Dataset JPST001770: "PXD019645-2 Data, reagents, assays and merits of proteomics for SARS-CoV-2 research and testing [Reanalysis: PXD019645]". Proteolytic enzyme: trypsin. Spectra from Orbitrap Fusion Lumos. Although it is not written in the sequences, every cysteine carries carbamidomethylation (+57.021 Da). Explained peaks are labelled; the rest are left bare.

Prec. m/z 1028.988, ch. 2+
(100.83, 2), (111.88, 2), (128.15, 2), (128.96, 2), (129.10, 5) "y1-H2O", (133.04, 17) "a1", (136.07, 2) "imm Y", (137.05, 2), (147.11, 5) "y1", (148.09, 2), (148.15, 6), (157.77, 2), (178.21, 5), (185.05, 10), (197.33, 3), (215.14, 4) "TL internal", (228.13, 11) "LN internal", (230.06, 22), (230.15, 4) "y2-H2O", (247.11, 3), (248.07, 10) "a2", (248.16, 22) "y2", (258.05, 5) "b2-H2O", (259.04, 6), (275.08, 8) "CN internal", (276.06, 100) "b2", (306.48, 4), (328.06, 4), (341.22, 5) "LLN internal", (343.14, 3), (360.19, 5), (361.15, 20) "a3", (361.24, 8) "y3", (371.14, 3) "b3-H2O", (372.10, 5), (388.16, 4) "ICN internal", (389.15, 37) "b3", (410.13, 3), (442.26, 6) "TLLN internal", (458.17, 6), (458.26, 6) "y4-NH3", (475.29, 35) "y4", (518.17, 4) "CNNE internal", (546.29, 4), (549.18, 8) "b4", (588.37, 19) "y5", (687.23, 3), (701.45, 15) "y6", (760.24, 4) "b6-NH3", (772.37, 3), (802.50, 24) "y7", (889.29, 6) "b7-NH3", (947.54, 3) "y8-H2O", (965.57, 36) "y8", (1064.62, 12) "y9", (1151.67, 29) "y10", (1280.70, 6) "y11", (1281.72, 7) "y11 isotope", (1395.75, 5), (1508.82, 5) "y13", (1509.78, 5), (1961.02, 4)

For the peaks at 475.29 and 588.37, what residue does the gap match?
A gap of 113.08 fits leucine or isoleucine (L/I), residue mass 113.08.

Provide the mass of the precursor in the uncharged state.
2055.961 Da, calculated as (m/z − 1.00728) × 2.

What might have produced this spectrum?
CDICNNESVYTLLNLTK (0.99)

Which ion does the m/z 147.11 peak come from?
m/z 147.11 is y1: the last residue (K), charge 1+.

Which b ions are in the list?
b2, b3 and b4.

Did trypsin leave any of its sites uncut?
Zero missed sites.